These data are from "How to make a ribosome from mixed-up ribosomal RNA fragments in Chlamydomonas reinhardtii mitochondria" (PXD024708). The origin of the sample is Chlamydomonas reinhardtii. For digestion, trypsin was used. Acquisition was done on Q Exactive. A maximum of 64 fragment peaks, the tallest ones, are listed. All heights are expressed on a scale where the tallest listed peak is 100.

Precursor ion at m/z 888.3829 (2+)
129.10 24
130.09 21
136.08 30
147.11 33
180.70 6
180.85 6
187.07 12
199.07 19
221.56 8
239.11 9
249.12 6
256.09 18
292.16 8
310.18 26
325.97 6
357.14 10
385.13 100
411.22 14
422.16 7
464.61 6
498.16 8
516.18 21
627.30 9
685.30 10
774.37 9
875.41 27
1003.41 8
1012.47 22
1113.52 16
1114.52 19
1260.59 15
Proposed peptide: TN(-nh3)GEMFTHTFSETYK [75%]
Observed mass: 1774.751 Da
Annotation: y1-H2O at 129.10, y1-NH3 at 130.09, Y immonium at 136.08, y1 at 147.11, internal-GE at 187.07, b2 at 199.07, internal-TH at 239.11, internal-FT at 249.12, b3 at 256.09, y2-H2O at 292.16, y2 at 310.18, a4 at 357.14, b4 at 385.13, y3 at 411.22, b5-H2O at 498.16, b5 at 516.18, y5 at 627.30, y6 at 774.37, y7 at 875.41, y8 at 1012.47, y9 at 1113.52, y9 M+1 at 1114.52, y10 at 1260.59